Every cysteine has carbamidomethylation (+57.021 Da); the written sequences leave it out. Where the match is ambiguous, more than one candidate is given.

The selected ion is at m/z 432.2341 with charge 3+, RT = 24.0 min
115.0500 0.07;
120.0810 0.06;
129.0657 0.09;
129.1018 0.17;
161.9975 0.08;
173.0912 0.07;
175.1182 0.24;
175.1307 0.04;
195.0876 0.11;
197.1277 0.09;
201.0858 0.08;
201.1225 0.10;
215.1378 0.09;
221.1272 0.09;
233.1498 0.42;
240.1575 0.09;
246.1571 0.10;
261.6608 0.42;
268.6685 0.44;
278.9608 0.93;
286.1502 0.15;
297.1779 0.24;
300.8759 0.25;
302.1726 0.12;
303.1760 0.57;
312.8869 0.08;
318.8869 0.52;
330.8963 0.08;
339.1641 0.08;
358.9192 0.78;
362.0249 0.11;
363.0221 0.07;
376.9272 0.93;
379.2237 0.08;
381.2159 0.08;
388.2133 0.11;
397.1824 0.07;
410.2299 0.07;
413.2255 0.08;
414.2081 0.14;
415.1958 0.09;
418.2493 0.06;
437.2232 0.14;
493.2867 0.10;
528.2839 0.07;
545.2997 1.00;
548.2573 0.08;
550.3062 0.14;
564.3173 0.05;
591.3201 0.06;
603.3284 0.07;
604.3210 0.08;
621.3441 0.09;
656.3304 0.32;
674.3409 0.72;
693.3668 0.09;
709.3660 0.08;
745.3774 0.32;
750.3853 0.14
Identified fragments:
175.1182 y1
303.1760 y2
545.2997 y4
674.3409 y5
745.3774 y6
195.0876 b2
437.2232 b3
550.3062 b4
621.3441 b5
750.3853 b6
286.1502 y2-NH3
414.2081 y3-H2O
415.1958 y3-NH3
656.3304 y5-H2O
603.3284 b5-H2O
604.3210 b5-NH3
302.1726 b5-H2O²⁺
Sequences that fit:
1. HGK[GG]LAELEQR (0.99)
Mods: a diglycine remnant of ubiquitin on K3
Precursor error: +1.2 ppm
Backbone bonds with an ion: 7 of 9
From protein: Vesicle-associated membrane protein 5 (Vamp5, Q9Z2P8)
Protein's organism: Mus musculus
Precursor neutral mass: 1293.680 Da

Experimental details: The sample was sourced from Mus musculus. Conditions of this sample: material: tibialis anterior muscle (pooled); extract: diGly (K-ε-GG) ubiquitin remnant peptide enrichment. Proteins were proteolysed with trypsin. These are HCD spectra acquired on Orbitrap Fusion Lumos.